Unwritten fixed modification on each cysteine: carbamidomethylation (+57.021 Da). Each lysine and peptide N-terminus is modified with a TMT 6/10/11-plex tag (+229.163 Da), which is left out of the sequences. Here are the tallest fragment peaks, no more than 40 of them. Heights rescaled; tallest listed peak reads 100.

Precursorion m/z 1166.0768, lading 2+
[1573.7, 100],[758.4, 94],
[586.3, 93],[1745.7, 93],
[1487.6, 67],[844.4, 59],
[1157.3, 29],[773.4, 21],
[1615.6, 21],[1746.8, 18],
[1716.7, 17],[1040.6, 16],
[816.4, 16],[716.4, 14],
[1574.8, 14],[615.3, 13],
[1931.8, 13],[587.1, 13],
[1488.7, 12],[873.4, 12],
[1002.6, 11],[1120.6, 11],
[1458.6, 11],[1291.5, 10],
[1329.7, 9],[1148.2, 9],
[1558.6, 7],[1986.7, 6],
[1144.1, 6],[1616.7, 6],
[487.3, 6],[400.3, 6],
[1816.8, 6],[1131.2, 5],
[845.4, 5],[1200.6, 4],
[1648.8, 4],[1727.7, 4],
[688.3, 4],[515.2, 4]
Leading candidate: GISQTGAPVCEEDGDAGLGIR
Certainty: 99%
Molecular formula: C93[13C]4H160N27[15N]O36S
Calculated mass: 2330.1375 Da
Bonds covered: 14 of 20
Matched peaks:
ion	m/z
y5	515.2
y6	586.3
y8	758.4
y9	873.4
y10	1002.6
y12	1291.5
y14	1487.6
y15	1558.6
y16	1615.6
y17	1716.7
y19	1931.8
b2	400.3
b3	487.3
b4	615.3
b5	716.4
b6	773.4
b7	844.4
b9	1040.6
b10	1200.6
b11	1329.7
b12	1458.6
b13	1573.7
b15	1745.7
b16	1816.8
b18	1986.7
b15-H2O	1727.7
a5	688.3
a7	816.4
parent-H2O^2	1157.3
y6+i	587.1
b7+i	845.4
y14+i	1488.7
b13+i	1574.8
y16+i	1616.7
b15+i	1746.8

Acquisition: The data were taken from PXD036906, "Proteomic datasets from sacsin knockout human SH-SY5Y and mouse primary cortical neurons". The sample was taken from Mus musculus. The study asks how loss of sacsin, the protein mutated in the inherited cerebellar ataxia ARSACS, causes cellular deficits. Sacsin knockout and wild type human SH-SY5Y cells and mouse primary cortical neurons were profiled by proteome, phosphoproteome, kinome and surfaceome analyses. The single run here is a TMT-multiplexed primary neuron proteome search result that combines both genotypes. Protease used: trypsin. Ion dissociation was performed by CID. MS2 resolution: low (0.5 m/z tolerance).